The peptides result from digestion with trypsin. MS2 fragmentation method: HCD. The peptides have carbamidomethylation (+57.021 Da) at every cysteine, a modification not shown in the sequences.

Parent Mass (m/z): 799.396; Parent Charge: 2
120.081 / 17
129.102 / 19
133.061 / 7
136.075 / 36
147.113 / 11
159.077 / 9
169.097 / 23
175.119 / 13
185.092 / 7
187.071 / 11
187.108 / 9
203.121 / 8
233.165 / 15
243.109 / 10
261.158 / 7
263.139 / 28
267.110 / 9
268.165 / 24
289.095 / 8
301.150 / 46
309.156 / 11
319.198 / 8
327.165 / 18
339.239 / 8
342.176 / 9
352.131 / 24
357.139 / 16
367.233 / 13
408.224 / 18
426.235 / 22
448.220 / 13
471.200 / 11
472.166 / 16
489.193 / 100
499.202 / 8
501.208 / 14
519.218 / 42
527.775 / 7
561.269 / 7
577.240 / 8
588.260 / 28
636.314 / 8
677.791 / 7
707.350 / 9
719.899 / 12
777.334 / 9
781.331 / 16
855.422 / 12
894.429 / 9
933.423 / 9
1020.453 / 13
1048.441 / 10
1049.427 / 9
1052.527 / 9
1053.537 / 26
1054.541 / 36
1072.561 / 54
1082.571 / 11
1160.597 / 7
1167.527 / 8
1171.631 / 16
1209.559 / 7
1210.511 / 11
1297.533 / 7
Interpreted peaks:
147.113: y1
319.198: y3
894.429: y8
1209.559: y11
261.158: b2
129.102: y1-H2O
588.260: b5-NH3
233.165: a2
120.081: immonium F
Likeliest peptide: FLQDTVEEM(+15.99)AVTAK
Posterior probability: 90%
Elemental formula: C69H112N16O25S
Calculated mass: 1596.7705 Da
Bond coverage: 5 of 13
Measured neutral mass: 1596.777 Da
Order taken from the database: F1-L2, D4-V6, E7-V11, T12-A13